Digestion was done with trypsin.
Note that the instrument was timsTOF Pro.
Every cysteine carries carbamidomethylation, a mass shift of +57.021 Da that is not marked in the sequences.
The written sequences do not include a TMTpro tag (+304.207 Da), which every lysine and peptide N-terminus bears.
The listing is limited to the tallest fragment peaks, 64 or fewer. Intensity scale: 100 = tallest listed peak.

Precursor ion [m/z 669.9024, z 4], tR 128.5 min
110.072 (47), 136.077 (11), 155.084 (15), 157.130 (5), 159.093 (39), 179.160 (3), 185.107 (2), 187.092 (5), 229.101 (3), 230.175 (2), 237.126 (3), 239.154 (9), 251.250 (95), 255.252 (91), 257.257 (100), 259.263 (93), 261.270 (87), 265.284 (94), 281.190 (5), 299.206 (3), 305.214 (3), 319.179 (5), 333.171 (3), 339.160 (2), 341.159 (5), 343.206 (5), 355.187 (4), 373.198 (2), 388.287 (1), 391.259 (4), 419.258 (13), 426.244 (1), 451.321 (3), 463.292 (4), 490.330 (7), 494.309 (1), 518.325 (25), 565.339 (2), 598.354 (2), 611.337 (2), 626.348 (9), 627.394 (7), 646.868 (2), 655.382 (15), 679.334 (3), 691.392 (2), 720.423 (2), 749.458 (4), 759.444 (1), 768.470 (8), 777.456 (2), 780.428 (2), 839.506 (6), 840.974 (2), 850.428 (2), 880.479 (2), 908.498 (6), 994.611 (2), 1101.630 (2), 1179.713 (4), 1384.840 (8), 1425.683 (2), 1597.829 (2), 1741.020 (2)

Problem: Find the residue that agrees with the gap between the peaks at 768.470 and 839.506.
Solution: The spacing of 71.036 matches alanine (A), whose residue mass is 71.037.

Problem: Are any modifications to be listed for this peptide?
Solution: The answer is no.

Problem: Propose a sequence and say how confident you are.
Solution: NVHLAPGWLMQLEKK, 99%

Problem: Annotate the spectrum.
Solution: [(110.072, "immonium H"), (159.093, "immonium W"), (305.214, "whole tag"), (341.159, "internal-PGW"), (391.259, "a1"), (419.258, "b1"), (451.321, "y1"), (490.330, "a2"), (518.325, "b2"), (565.339, "y14⁴⁺"), (627.394, "a3"), (646.868, "b9²⁺"), (655.382, "b3"), (720.423, "y13³⁺"), (749.458, "y7²⁺"), (768.470, "b4"), (839.506, "b5"), (1384.840, "y6"), (1741.020, "y9")]